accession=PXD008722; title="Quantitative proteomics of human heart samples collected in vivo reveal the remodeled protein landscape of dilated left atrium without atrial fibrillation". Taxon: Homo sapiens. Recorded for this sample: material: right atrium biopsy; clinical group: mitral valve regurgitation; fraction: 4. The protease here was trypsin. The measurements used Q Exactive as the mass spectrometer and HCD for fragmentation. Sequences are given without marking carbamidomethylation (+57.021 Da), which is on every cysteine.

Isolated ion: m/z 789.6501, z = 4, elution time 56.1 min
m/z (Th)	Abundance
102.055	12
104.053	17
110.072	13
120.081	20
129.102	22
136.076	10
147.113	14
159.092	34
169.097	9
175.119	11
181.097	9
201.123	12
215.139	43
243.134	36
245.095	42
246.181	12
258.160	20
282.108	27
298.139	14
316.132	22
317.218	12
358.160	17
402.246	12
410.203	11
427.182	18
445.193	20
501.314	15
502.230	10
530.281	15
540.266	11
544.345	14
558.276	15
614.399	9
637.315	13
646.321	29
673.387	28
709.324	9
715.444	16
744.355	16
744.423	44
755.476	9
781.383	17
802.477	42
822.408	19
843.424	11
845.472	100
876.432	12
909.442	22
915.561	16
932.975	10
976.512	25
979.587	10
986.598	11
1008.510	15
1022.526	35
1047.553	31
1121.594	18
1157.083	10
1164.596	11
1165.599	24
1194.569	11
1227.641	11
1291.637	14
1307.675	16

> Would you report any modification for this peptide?
Yes, this peptide has oxidation on M18.

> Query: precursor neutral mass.
3154.571 Da, the result of (m/z minus 1.00728) times 4.

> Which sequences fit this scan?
{"LEDSLWVSLTDQHVQLPM(ox)AMTAENLAVK": 0.99}

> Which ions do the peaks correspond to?
immonium E (102.055), immonium M (104.053), immonium H (110.072), y1-H2O (129.102), y1 (147.113), immonium W (159.092), int(SL) (201.123), a2 (215.139), b2 (243.134), int(PM(ox)) (245.095), y2 (246.181), int(PM(ox)A) (316.132), y3 (317.218), b3 (358.160), b4-H2O (427.182), b4 (445.193), int(DSLW) (502.230), a5 (530.281), b5-H2O (540.266), y5 (544.345), b5 (558.276), y12-H2O(2+) (637.315), y12(2+) (646.321), y6 (673.387), b6 (744.355), y7 (744.423), b7 (843.424), y8 (845.472), b15(2+) (876.432), b16(2+) (932.975), y9 (976.512), y10 (1047.553), y21(2+) (1157.083), y12-CH4SO (1227.641), y12 (1291.637)
Apparently also in the isolation window: KPLVIIAEDVDGEALSTLVLNR (3+), giving y1 (175.119), y3 (402.246), y4 (501.314), y5 (614.399), y6 (715.444), y7 (802.477), y8 (915.561), b9 (979.587), y9 (986.598)